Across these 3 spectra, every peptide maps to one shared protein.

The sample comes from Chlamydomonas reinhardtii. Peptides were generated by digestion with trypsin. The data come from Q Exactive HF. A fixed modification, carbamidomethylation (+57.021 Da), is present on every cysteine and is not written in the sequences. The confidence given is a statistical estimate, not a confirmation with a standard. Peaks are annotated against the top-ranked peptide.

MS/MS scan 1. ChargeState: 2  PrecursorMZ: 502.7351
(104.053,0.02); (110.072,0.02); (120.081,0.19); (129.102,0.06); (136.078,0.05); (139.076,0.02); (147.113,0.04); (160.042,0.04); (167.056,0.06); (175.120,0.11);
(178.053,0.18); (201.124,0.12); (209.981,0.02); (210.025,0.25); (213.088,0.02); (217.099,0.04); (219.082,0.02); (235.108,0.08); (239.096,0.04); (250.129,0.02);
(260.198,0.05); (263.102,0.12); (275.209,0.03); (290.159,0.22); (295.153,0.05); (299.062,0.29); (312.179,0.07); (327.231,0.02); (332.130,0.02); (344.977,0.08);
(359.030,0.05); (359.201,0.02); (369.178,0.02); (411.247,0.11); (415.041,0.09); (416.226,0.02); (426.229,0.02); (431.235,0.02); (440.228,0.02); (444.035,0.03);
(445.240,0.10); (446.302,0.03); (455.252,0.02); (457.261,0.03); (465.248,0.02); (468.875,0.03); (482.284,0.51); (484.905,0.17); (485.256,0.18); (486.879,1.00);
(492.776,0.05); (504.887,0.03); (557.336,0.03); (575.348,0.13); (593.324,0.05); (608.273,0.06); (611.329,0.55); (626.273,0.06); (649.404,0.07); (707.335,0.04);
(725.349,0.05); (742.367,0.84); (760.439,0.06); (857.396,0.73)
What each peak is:
y6: 742.367
y7: 857.396
y5: 611.329
y4: 482.284
imm F: 120.081
b2: 263.102
y3: 411.247
y1: 175.120
a2: 235.108
y2: 312.179
y2-NH3: 295.153
y6-NH3: 725.349
imm H: 110.072
imm M: 104.053
int(MEA): 332.130
Ranked matches: {"FDMEAVHR": "high, 99%"}

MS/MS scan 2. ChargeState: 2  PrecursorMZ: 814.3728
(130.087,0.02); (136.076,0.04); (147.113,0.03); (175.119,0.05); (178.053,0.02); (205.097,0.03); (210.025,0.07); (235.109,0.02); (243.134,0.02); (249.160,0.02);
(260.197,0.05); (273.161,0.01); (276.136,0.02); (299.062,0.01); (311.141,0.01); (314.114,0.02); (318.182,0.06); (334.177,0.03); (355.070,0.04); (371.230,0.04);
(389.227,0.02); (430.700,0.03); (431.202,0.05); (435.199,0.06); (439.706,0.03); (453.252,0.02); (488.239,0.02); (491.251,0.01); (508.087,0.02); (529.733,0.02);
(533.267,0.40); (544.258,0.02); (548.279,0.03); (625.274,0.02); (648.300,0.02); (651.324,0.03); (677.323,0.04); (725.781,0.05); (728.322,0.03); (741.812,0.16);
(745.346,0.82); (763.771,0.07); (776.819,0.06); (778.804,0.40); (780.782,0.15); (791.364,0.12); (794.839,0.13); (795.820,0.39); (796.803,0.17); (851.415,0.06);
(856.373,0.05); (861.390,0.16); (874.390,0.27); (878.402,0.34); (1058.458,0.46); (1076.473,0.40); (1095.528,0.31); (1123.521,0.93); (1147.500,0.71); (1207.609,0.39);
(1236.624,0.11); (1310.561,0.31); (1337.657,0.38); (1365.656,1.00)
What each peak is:
y7: 745.346
y10: 1147.500
y9-H2O: 1058.458
y9: 1076.473
y5: 533.267
y11: 1310.561
y8: 874.390
b3: 318.182
y1: 175.119
y8-H2O: 856.373
imm Y: 136.076
b2: 205.097
int(GLY): 334.177
y7-NH3: 728.322
y6: 648.300
y9-H2O++: 529.733
Ranked matches: {"FGLYAW(+15.99)EPDGSVDR": "fairly high, 90%"}

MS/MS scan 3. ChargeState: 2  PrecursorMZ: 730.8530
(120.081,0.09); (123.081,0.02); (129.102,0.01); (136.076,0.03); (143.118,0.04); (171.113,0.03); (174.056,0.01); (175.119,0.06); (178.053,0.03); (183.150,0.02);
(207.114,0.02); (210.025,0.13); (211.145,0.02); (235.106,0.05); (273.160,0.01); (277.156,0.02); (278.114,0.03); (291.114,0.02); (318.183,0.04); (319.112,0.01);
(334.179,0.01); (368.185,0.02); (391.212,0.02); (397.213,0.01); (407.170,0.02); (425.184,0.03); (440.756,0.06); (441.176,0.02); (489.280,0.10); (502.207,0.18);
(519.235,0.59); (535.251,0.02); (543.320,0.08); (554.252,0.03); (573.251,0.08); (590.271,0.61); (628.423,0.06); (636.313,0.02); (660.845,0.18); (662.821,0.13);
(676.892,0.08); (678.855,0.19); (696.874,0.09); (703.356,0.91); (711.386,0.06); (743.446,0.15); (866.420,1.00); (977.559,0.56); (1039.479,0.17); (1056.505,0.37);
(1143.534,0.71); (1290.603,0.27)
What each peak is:
y7: 866.420
y6: 703.356
y9: 1143.534
y5: 590.271
y4: 519.235
y8: 1056.505
y10: 1290.603
y4-NH3: 502.207
y8-NH3: 1039.479
imm F: 120.081
y5-NH3: 573.251
y1: 175.119
int(FS): 235.106
b3: 318.183
a2: 143.118
int(SW(+3.99)): 278.114
int(FSW(+3.99)): 425.184
b2: 171.113
imm Y: 136.076
int(FSW(+3.99)-H2O): 407.170
int(SW(+3.99)Y): 441.176
int(YL): 277.156
int(FS-CO): 207.114
Ranked matches: {"GIFSW(+3.99)YLAPSCR": "fairly high, 90%"}

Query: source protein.
Glycoside hydrolase (CHLRE_03g171050v5, A0A2K3DX29).

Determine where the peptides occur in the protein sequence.
FDMEAVHR (107-114), GIFSWYLAPSCR (313-324), FGLYAWEPDGSVDR (413-426).

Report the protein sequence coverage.
Coverage: 34 of 508 residues, 7%.